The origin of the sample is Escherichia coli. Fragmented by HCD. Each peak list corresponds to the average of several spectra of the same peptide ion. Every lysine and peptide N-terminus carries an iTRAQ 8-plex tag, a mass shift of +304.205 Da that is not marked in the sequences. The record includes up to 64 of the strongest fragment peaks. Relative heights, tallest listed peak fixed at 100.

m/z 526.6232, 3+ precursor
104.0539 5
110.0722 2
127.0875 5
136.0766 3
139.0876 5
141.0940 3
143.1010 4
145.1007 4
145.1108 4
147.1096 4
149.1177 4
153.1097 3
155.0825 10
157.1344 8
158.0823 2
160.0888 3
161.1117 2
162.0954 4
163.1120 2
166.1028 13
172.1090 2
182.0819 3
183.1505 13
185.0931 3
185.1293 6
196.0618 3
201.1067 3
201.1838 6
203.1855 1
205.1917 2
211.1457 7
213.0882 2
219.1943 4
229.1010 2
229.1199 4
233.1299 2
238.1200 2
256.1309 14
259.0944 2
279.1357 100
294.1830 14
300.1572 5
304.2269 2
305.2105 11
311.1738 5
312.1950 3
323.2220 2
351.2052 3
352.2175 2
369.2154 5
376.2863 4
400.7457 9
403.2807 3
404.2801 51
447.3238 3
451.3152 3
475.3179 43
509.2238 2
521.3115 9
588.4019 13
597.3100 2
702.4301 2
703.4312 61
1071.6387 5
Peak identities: 182.0819 is y1, 279.1357 is y2, 404.2801 is b1, 475.3179 is b2, 588.4019 is b3, 703.4312 is b4, 1071.6387 is b8, 376.2863 is a1, 447.3238 is a2, 127.0875 is int(GP-CO), 155.0825 is int(GP), 157.1344 is int(AL-CO), 183.1505 is int(PL-CO), 185.0931 is int(DP-CO), 185.1293 is int(AL), 201.1067 is int(PM-CO), 211.1457 is int(PL), 213.0882 is int(DP), 229.1010 is int(PM), 229.1199 is int(LD), 238.1200 is int(TGP-H2O), 256.1309 is int(TGP), 294.1830 is int(PLT-H2O), 300.1572 is int(ALD), 312.1950 is int(PLT), 369.2154 is int(PLTG), 597.3100 is int(PLTGPM), 104.0539 is M immonium, 136.0766 is Y immonium, 305.2105 is cleaved tag
Assignment: VALDPLTGPMPY, 0.99
PTMs: only the fixed ones; Formula: C66[13C]7H116N15[15N]O20S; Cleavages seen: 7 of 11; Protein match: Succinate--CoA ligase [ADP-forming] subunit beta (sucC, P0A836); Position in protein: 147-158; Protein's organism: Escherichia coli